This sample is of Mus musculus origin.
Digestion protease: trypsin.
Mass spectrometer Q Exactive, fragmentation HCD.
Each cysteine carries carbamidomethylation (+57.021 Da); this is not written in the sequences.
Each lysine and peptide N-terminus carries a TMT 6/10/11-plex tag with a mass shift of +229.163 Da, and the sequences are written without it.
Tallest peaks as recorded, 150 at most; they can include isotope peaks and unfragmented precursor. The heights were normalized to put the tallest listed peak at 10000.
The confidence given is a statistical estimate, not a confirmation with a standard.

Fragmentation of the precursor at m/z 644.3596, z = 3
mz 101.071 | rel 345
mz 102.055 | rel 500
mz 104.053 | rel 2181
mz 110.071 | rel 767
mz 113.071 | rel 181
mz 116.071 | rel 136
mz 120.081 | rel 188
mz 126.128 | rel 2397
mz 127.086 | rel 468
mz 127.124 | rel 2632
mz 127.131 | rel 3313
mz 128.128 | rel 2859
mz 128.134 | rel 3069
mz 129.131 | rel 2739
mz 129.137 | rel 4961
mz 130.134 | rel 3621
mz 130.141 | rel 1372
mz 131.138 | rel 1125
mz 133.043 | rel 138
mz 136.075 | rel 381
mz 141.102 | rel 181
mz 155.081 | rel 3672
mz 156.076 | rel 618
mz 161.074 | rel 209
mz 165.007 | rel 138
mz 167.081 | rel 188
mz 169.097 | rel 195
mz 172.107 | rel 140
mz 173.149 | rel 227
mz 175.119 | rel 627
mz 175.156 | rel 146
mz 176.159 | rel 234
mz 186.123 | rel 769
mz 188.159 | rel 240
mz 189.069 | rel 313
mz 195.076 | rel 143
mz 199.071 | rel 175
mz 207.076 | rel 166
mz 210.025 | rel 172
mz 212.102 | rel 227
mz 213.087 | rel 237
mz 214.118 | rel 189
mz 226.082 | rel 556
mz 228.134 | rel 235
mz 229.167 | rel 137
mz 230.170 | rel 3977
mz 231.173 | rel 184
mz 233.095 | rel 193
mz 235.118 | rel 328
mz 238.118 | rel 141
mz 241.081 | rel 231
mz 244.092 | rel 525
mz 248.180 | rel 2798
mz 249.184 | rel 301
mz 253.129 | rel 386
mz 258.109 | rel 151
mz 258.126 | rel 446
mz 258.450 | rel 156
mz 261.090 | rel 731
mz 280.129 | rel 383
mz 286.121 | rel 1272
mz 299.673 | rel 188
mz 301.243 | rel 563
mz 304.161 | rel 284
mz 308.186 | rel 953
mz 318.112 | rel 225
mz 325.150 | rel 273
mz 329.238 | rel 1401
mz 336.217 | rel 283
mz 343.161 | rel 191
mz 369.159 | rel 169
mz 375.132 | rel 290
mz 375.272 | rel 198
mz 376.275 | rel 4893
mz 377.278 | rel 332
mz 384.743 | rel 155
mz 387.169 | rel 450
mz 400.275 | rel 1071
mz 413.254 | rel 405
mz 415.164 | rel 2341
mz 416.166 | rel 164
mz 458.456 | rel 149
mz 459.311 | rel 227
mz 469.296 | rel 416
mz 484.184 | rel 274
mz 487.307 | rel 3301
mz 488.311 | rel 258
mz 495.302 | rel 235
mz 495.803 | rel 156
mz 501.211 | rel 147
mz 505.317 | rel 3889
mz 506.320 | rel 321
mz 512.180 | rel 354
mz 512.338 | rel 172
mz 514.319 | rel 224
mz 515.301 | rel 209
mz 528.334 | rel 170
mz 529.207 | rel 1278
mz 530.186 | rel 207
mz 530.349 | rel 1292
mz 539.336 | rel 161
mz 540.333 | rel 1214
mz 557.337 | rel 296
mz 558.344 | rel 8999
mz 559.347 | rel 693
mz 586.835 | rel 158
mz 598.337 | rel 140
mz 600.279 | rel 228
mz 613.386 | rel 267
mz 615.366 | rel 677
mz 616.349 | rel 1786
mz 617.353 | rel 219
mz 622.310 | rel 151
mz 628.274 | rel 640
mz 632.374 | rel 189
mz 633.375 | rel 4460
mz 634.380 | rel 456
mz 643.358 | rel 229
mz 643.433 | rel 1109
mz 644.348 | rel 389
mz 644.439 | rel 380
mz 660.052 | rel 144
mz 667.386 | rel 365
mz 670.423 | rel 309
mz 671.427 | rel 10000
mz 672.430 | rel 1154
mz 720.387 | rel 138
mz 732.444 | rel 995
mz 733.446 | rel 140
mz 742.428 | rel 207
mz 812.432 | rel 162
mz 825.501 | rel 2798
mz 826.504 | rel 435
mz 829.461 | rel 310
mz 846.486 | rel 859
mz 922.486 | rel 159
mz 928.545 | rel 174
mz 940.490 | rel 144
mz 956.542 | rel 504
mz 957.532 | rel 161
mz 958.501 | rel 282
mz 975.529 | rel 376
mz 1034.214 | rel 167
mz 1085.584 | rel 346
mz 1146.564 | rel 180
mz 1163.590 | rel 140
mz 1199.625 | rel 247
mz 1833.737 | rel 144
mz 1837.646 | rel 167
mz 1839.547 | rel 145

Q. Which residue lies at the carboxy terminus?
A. The residue is lysine (K).

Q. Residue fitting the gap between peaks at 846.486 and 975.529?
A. The residue mass of glutamate (E) is 129.043, which matches the gap of 129.043.

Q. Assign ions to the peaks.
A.
y1 376.275
y2 505.317
y3 633.375
y4 732.444
y5 846.486
y6 975.529
y8 1163.590
b1 329.238
b2 400.275
b3 487.307
b4 558.344
b5 671.427
b7 825.501
b8 956.542
b9 1085.584
b10 1199.625
y3-H2O 615.366
y3-NH3 616.349
y3-H2O 2+ 308.186
y5-NH3 829.461
y6-NH3 958.501
y8-NH3 1146.564
y9-NH3 2+ 622.310
b3-H2O 469.296
b4-H2O 540.333
a1 301.243
a3 459.311
a4 530.349
a5 643.433
a8 928.545
int(PG-CO) 127.086
int(PG) 155.081
int(GM-CO) 161.074
int(NV-CO) 186.123
int(GM) 189.069
int(NV) 214.118
int(EN-H2O) 226.082
int(VQ) 228.134
int(ME-CO) 233.095
int(EN) 244.092
int(QE) 258.109
int(ME) 261.090
int(PGM) 286.121
int(GME) 318.112
int(ENV-H2O) 325.150
int(ENV) 343.161
int(MEN) 375.132
int(PGME) 415.164
int(PGMEN) 529.207
int(PGMENV) 628.274
immonium Q 101.071
immonium E 102.055
immonium M 104.053
whole tag 230.170
reporter 126.128
reporter 127.124
reporter 127.131
reporter 128.128
reporter 128.134
reporter 129.131
reporter 129.137
reporter 130.134
reporter 130.141
reporter 131.138
whole tag iso1 231.173
y1 iso1 377.278
int(PGME) iso1 416.166
b3 iso1 488.311
y2 iso1 506.320
b4 iso1 559.347
y3-NH3 iso1 617.353
y3 iso1 634.380
a5 iso1 644.439
b5 iso1 672.430
y4 iso1 733.446
b7 iso1 826.504

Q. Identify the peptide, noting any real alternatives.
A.
1. VASALPGMENVQEK	0.99

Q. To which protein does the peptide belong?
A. Ras-related protein Rab-6B (Rab6b, P61294), residues 170 to 183.